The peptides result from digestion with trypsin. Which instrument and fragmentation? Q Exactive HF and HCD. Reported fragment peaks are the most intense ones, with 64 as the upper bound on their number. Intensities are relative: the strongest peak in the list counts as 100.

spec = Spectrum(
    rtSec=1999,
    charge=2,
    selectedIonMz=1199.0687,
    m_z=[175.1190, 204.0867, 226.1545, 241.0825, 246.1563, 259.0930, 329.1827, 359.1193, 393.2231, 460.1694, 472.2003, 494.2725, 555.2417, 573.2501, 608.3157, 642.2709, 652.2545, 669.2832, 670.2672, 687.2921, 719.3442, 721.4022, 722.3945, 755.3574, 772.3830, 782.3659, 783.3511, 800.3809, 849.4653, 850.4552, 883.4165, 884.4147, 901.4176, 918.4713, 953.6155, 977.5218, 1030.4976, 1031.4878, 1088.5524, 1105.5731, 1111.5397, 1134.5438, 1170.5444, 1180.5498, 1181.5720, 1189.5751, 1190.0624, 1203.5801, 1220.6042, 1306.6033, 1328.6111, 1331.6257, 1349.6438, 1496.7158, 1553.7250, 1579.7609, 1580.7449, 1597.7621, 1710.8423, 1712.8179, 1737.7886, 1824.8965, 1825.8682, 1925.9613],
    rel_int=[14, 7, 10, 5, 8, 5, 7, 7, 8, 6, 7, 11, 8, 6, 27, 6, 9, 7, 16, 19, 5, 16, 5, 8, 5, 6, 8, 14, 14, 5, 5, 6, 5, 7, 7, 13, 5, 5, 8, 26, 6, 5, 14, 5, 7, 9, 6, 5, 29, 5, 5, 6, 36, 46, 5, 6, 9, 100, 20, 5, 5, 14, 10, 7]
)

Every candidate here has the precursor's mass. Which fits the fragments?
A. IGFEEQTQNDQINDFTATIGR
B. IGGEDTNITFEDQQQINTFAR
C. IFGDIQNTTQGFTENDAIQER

Final answer: B, IGGEDTNITFEDQQQINTFAR.

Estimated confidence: very strong
Explained peaks:
ion	m/z
y1	175.12
y2	246.16
y3	393.22
y4	494.27
y5	608.32
y6	721.40
y7	849.47
y8	977.52
y9	1105.57
y10	1220.60
y11	1349.64
y12	1496.72
y13	1597.76
y14	1710.84
y15	1824.90
y16	1925.96
b5	472.20
b6	573.25
b7	687.29
b8	800.38
b9	901.42
y9-NH3	1088.55
y10-NH3	1203.58
y11-H2O	1331.63
y13-H2O	1579.76
y13-NH3	1580.74
b6-H2O	555.24
b7-H2O	669.28
b7-NH3	670.27
b8-H2O	782.37
b8-NH3	783.35
b9-H2O	883.42
b9-NH3	884.41
b10-H2O	1030.50
a8	772.38
prec-H2O^2	1190.06
int(TNI)	329.18
int(GGED)	359.12
int(EDTN)	460.17